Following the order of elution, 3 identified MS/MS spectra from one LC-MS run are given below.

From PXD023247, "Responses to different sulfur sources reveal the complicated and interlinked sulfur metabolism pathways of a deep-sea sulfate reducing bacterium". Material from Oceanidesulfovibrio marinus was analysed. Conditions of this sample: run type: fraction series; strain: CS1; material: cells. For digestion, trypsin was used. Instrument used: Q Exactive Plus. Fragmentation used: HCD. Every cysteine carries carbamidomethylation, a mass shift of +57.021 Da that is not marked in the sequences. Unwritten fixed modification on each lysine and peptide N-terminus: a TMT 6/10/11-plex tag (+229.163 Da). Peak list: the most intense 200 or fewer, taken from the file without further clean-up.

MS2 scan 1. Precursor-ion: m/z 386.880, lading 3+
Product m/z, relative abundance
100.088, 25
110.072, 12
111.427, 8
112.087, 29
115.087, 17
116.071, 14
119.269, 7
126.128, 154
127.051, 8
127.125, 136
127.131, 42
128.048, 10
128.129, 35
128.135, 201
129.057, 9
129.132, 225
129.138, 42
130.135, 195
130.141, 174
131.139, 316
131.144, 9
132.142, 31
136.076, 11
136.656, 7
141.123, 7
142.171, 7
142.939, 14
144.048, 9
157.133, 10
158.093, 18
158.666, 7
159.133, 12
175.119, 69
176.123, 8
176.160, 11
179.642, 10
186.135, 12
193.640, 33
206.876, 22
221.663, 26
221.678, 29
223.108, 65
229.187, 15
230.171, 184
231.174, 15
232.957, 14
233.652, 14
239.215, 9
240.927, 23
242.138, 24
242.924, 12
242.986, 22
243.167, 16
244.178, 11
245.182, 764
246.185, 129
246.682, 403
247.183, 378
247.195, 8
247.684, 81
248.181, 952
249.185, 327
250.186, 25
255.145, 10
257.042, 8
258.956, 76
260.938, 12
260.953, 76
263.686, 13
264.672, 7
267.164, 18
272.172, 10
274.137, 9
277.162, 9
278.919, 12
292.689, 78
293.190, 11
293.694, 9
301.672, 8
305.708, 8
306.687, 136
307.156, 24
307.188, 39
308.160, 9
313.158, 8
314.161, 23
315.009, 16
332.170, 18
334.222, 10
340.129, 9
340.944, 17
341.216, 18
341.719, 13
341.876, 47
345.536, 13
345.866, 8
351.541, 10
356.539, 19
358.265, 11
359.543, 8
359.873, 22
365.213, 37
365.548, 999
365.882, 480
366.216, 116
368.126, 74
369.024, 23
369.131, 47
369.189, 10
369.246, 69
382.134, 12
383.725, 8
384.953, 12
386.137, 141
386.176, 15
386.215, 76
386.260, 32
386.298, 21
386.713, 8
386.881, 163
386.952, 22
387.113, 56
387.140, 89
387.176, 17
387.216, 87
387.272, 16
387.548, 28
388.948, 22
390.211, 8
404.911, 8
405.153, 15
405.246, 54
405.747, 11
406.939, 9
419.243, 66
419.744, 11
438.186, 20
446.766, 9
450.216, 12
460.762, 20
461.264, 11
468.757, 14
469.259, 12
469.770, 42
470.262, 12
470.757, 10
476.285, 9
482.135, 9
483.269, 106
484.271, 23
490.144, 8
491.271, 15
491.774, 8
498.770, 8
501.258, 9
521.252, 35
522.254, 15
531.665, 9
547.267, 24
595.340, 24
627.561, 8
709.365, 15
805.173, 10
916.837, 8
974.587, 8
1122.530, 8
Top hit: RPEPGAM(ox)R
Reliability: fairly high, 90%
Alternatives: nothing close
Chemical formula: C45[13C]4H84N15[15N]O14S
Matched peaks: 112.087 -> imm(R-NH3), 126.128 -> tag reporter, 127.125 -> tag reporter, 127.131 -> tag reporter, 128.129 -> tag reporter, 128.135 -> tag reporter, 129.132 -> tag reporter, 129.138 -> tag reporter, 130.135 -> tag reporter, 130.141 -> tag reporter, 131.139 -> tag reporter, 131.144 -> tag reporter, 132.142 -> tag reporter M+1, 158.093 -> y1-NH3, 175.119 -> y1, 176.123 -> y1 M+1, 193.640 -> b1^2, 230.171 -> intact tag, 231.174 -> intact tag M+1, 233.652 -> b2-NH3^2, 242.138 -> y5-CH4SO^2, 274.137 -> y5^2, 306.687 -> b3^2, 307.188 -> b3^2 M+1, 365.548 -> p-CH4SO^3, 365.882 -> p-CH4SO^3 M+1, 366.216 -> p-CH4SO^3 M+2, 383.725 -> b5^2, 386.215 -> y4-CH4SO, 386.881 -> p^3, 419.243 -> b6^2, 419.744 -> b6^2 M+1, 450.216 -> y4, 483.269 -> y5-CH4SO, 484.271 -> y5-CH4SO M+1, 547.267 -> y5, 595.340 -> b3-NH3, 709.365 -> y7-CH4SO

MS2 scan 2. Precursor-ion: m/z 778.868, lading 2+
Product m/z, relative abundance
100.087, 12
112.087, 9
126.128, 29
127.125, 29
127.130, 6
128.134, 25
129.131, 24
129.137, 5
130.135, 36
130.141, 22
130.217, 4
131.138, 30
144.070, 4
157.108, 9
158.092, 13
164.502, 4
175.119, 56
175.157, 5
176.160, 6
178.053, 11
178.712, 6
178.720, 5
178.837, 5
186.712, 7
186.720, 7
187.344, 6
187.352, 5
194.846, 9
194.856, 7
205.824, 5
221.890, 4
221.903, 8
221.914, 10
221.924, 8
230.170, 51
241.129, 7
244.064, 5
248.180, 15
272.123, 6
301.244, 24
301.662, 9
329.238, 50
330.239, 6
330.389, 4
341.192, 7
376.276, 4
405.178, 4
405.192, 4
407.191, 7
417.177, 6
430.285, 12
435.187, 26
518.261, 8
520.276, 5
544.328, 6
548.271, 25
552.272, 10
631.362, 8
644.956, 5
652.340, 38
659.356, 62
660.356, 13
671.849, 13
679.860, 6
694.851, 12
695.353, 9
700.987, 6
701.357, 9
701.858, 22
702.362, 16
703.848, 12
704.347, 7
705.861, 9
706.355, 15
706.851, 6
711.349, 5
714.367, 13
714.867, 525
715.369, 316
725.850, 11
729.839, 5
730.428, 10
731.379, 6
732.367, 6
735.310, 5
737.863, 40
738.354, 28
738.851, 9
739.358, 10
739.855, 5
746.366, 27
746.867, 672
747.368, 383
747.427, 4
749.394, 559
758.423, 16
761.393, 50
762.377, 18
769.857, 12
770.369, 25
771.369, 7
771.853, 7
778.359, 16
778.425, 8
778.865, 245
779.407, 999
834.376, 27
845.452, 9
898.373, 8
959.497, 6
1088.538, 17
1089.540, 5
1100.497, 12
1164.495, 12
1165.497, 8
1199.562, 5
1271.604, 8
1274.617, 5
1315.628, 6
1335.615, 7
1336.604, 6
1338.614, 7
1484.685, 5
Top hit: VTNDVSNEM(ox)M(ox)R
Reliability: fairly high, 90%
Alternatives: nothing close
Chemical formula: C58[13C]4H106N17[15N]O24S2
Matched peaks: 112.087 -> imm(R-NH3), 126.128 -> tag reporter, 127.125 -> tag reporter, 127.130 -> tag reporter, 128.134 -> tag reporter, 129.131 -> tag reporter, 129.137 -> tag reporter, 130.135 -> tag reporter, 130.141 -> tag reporter, 131.138 -> tag reporter, 157.108 -> y1-H2O, 158.092 -> y1-NH3, 175.119 -> y1, 230.170 -> intact tag, 301.244 -> a1, 329.238 -> b1, 330.239 -> b1 M+1, 405.192 -> y3-CH4SO, 430.285 -> b2, 544.328 -> b3, 631.362 -> a4, 659.356 -> b4, 660.356 -> b4 M+1, 730.428 -> a5, 735.310 -> y6-CH4SO, 746.867 -> p-CH4SO^2, 747.368 -> p-CH4SO^2 M+1, 758.423 -> b5, 769.857 -> p-H2O^2, 778.865 -> p^2, 834.376 -> y7-CH4SO, 845.452 -> b6, 898.373 -> y7, 959.497 -> b7, 1088.538 -> b8, 1089.540 -> b8 M+1, 1164.495 -> y10-CH4SO, 1165.497 -> y10-CH4SO M+1

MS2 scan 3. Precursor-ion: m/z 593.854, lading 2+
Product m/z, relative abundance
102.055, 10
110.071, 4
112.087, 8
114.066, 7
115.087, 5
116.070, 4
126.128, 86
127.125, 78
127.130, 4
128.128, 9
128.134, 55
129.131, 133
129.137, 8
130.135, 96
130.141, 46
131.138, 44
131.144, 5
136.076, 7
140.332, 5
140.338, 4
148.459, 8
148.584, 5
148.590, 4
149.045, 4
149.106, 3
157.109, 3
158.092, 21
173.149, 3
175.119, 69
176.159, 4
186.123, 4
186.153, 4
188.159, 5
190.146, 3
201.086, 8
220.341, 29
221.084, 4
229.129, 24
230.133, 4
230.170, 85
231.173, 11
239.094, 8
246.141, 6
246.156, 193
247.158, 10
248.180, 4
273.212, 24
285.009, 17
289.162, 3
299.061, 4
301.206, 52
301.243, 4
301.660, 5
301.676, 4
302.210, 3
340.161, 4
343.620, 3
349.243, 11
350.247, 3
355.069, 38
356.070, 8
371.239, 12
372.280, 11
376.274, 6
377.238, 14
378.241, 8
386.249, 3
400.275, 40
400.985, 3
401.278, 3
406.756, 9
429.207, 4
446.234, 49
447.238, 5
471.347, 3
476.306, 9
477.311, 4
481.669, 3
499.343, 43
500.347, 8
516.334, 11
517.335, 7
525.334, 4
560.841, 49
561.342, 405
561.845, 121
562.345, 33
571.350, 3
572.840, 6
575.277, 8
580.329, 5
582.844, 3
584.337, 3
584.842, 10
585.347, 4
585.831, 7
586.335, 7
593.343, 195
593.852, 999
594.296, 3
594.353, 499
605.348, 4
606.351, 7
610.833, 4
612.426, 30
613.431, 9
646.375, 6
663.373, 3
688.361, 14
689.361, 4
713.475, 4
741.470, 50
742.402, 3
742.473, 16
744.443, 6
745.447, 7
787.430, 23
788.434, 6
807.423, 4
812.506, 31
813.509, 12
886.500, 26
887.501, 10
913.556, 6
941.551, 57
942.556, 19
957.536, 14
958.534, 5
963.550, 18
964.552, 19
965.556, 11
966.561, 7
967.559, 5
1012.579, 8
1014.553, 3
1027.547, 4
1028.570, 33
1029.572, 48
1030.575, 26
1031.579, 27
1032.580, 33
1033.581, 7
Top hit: AVVLEAEAR
Reliability: high, 99%
Alternatives: nothing close
Chemical formula: C49[13C]4H92N13[15N]O16
Matched peaks: 102.055 -> imm(E), 112.087 -> imm(R-NH3), 126.128 -> tag reporter, 127.125 -> tag reporter, 127.130 -> tag reporter, 128.128 -> tag reporter, 128.134 -> tag reporter, 129.131 -> tag reporter, 129.137 -> tag reporter, 130.135 -> tag reporter, 130.141 -> tag reporter, 131.138 -> tag reporter, 131.144 -> tag reporter, 157.109 -> y1-H2O, 158.092 -> y1-NH3, 175.119 -> y1, 201.086 -> EA internal, 229.129 -> y2-NH3, 230.133 -> y2-NH3 M+1, 230.170 -> intact tag, 231.173 -> intact tag M+1, 246.156 -> y2, 247.158 -> y2 M+1, 273.212 -> a1, 301.206 -> b1, 372.280 -> a2, 400.275 -> b2, 401.278 -> b2 M+1, 429.207 -> y4-NH3, 446.234 -> y4, 447.238 -> y4 M+1, 471.347 -> a3, 499.343 -> b3, 500.347 -> b3 M+1, 575.277 -> y5, 584.842 -> p-H2O^2, 585.347 -> p-H2O^2 M+1, 593.852 -> p^2, 594.353 -> p^2 M+1, 612.426 -> b4, 613.431 -> b4 M+1, 688.361 -> y6, 689.361 -> y6 M+1, 713.475 -> a5, 741.470 -> b5, 742.473 -> b5 M+1, 787.430 -> y7, 788.434 -> y7 M+1, 812.506 -> b6, 813.509 -> b6 M+1, 886.500 -> y8, 887.501 -> y8 M+1, 913.556 -> a7, 941.551 -> b7, 942.556 -> b7 M+1, 1012.579 -> b8